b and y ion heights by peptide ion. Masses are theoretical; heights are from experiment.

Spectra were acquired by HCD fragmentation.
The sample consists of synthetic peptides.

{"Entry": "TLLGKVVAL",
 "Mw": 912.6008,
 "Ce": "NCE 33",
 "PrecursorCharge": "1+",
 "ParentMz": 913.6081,
 "peaks": [[203.139,11,"y2"],[215.139,525,"b2"],[328.223,223,"b3"],[385.245,168,"b4"],[513.340,272,"b5"],[529.371,50,"y5"],[586.392,59,"y6"],[612.408,999,"b6"],[699.476,38,"y7"],[711.476,360,"b7"],[782.513,142,"b8"]]}

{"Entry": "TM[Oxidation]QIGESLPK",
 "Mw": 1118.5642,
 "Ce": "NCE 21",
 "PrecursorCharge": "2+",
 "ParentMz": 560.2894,
 "peaks": [[147.113,29,"y1"],[244.166,459,"y2"],[249.090,615,"b2"],[357.250,44,"y3"],[377.149,298,"b3"],[436.248,47,"y8 2+"],[444.282,97,"y4"],[490.233,312,"b4"],[509.766,160,"y9 2+"],[547.254,26,"b5"],[573.324,54,"y5"],[630.346,667,"y6"],[676.297,72,"b6"],[743.430,290,"y7"],[763.329,12,"b7"],[871.488,999,"y8"],[876.413,125,"b8"],[973.466,8,"b9"],[1018.524,14,"y9"]]}

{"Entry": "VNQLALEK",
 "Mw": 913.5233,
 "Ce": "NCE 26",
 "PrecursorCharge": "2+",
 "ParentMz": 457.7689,
 "peaks": [[147.113,157,"y1"],[214.119,412,"b2"],[276.155,169,"y2"],[287.184,4,"y5 2+"],[342.177,137,"b3"],[351.213,31,"y6 2+"],[389.239,250,"y3"],[408.235,164,"y7 2+"],[455.261,27,"b4"],[460.277,634,"y4"],[526.298,18,"b5"],[573.361,599,"y5"],[639.382,6,"b6"],[701.419,857,"y6"],[815.462,999,"y7"]]}

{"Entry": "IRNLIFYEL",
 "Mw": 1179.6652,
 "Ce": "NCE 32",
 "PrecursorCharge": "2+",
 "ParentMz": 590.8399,
 "peaks": [[132.102,629,"y1"],[249.163,22,"b4 2+"],[261.145,68,"y2"],[270.192,33,"b2"],[305.705,15,"b5 2+"],[379.240,13,"b6 2+"],[384.235,43,"b3"],[424.208,33,"y3"],[497.319,181,"b4"],[610.404,615,"b5"],[757.472,999,"b6"],[920.535,542,"b7"],[1049.578,365,"b8"],[1067.588,18,"y8"]]}

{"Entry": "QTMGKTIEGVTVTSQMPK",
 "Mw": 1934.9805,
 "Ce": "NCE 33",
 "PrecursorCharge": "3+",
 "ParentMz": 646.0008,
 "peaks": [[147.113,176,"y1"],[230.114,75,"b2"],[244.166,655,"y2"],[375.206,175,"y3"],[503.265,34,"y4"],[590.297,299,"y5"],[645.342,332,"y12 2+"],[691.344,999,"y6"],[717.369,32,"b14 2+"],[788.424,31,"y15 2+"],[790.413,362,"y7"],[853.944,32,"y16 2+"],[891.460,642,"y8"],[904.468,200,"y17 2+"],[946.466,37,"b9"],[1045.535,33,"b10"],[1047.550,174,"y10"],[1176.593,69,"y11"]]}

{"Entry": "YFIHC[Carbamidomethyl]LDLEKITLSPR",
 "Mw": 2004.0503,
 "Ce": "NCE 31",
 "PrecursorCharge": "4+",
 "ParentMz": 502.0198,
 "peaks": [[175.119,112,"y1"],[272.172,133,"y2"],[272.176,133,"y7 3+"],[311.139,98,"b2"],[359.204,317,"y3"],[407.761,110,"y7 2+"],[472.282,384,"y8 2+"],[472.288,384,"y4"],[527.952,516,"y13 3+"],[528.824,149,"y9 2+"],[561.282,45,"b4"],[565.647,464,"y14 3+"],[573.336,999,"y5"],[586.338,188,"y10 2+"],[614.670,339,"y15 3+"],[642.880,99,"y11 2+"],[686.420,431,"y6"],[722.895,354,"y12 2+"],[791.424,284,"y13 2+"],[814.515,113,"y7"],[943.557,44,"y8"],[949.424,32,"b7"]]}

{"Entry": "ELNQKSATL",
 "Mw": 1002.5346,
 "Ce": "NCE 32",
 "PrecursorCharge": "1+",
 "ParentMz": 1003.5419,
 "peaks": [[243.134,387,"b2"],[357.177,338,"b3"],[485.235,610,"b4"],[519.314,999,"y5"],[700.362,915,"b6"],[771.400,398,"b7"]]}

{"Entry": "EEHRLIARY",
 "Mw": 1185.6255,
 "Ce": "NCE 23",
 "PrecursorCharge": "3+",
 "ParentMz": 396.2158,
 "peaks": [[182.081,390,"y1"],[259.092,58,"b2"],[276.630,28,"b4 2+"],[333.172,45,"b5 2+"],[338.182,131,"y2"],[389.714,45,"b6 2+"],[409.219,492,"y3"],[464.777,999,"y7 2+"],[503.283,132,"b8 2+"],[522.303,209,"y4"],[529.299,262,"y8 2+"],[552.253,18,"b4"],[635.388,94,"y5"],[665.337,16,"b5"]]}

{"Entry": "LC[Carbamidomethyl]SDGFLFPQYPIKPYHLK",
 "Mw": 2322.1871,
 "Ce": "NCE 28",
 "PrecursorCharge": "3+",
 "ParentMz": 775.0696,
 "peaks": [[147.113,62,"y1"],[260.197,89,"y2"],[274.122,690,"b2"],[361.154,105,"b3"],[397.256,20,"y3"],[476.181,99,"b4"],[498.305,70,"y8 2+"],[579.837,56,"y9 2+"],[657.372,183,"y5"],[680.271,85,"b6"],[692.393,999,"y11 2+"],[765.927,723,"y12 2+"],[785.467,46,"y6"],[793.355,47,"b7"],[822.469,331,"y13 2+"],[896.003,126,"y14 2+"],[924.514,307,"y15 2+"],[940.423,65,"b8"],[982.027,234,"y16 2+"],[995.604,354,"y8"],[1025.543,990,"y17 2+"],[1105.559,126,"y18 2+"],[1158.667,109,"y9"],[1383.778,340,"y11"],[1530.847,21,"y12"]]}

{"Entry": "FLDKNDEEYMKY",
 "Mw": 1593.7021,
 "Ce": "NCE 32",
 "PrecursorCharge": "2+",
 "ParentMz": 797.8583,
 "peaks": [[182.081,69,"y1"],[261.160,282,"b2"],[310.176,999,"y2"],[376.187,179,"b3"],[441.217,231,"y3"],[496.222,46,"b8 2+"],[504.282,48,"b4"],[604.280,127,"y4"],[610.269,61,"y9 2+"],[618.325,107,"b5"],[667.782,146,"y10 2+"],[724.324,108,"y11 2+"],[733.352,248,"b6"],[862.365,255,"y6"],[862.394,255,"b7"],[977.392,82,"y7"],[991.437,488,"b8"],[1091.435,260,"y8"],[1154.500,396,"b9"],[1219.530,107,"y9"],[1285.541,225,"b10"],[1334.557,335,"y10"]]}

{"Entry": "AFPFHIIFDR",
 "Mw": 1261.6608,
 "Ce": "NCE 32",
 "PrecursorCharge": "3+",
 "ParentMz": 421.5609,
 "peaks": [[175.119,442,"y1"],[219.111,176,"y3 2+"],[219.113,176,"b2"],[275.653,11,"y4 2+"],[290.146,60,"y2"],[400.724,999,"y6 2+"],[437.214,479,"y3"],[474.259,222,"y7 2+"],[522.785,235,"y8 2+"],[550.298,950,"y4"],[596.319,11,"y9 2+"],[663.382,903,"y5"],[800.441,454,"y6"],[947.510,122,"y7"]]}

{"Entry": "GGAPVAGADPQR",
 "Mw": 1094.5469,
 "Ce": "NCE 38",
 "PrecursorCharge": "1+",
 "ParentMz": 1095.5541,
 "peaks": [[175.119,258,"y1"],[186.087,10,"b3"],[283.140,40,"b4"],[303.178,19,"y2"],[400.230,999,"y3"],[453.246,16,"b6"],[510.267,6,"b7"],[515.257,5,"y4"],[581.304,6,"b8"],[643.316,4,"y6"],[696.331,6,"b9"],[714.353,5,"y7"],[910.474,7,"y9"]]}

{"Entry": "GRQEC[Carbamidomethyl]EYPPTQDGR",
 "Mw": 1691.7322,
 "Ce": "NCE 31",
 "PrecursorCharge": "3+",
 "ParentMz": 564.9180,
 "peaks": [[175.119,19,"y1"],[214.130,7,"b2"],[232.140,154,"y2"],[316.134,23,"b5 2+"],[337.167,124,"y6 2+"],[342.188,9,"b3"],[347.167,14,"y3"],[380.656,58,"b6 2+"],[385.693,999,"y7 2+"],[462.187,41,"b7 2+"],[467.225,17,"y8 2+"],[471.231,70,"b4"],[475.226,30,"y4"],[510.714,48,"b8 2+"],[559.240,7,"b9 2+"],[576.274,76,"y5"],[631.262,61,"b5"],[673.326,634,"y6"],[760.304,616,"b6"],[770.379,747,"y7"],[923.368,522,"b7"],[933.442,26,"y8"]]}

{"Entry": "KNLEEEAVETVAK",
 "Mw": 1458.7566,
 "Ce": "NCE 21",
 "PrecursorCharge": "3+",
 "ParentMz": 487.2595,
 "peaks": [[147.113,104,"y1"],[159.113,55,"y3 2+"],[218.150,86,"y2"],[274.158,23,"y5 2+"],[307.661,30,"b5 2+"],[317.218,44,"y3"],[323.692,283,"y6 2+"],[356.229,72,"b3"],[359.211,152,"y7 2+"],[372.182,157,"b6 2+"],[407.701,215,"b7 2+"],[418.266,271,"y4"],[423.732,21,"y8 2+"],[457.235,45,"b8 2+"],[485.272,155,"b4"],[521.756,21,"b9 2+"],[547.309,999,"y5"],[572.280,26,"b10 2+"],[609.317,73,"y11 2+"],[614.314,298,"b5"],[646.377,659,"y6"],[717.414,437,"y7"],[743.357,519,"b6"],[814.394,587,"b7"],[846.457,49,"y8"],[913.463,57,"b8"]]}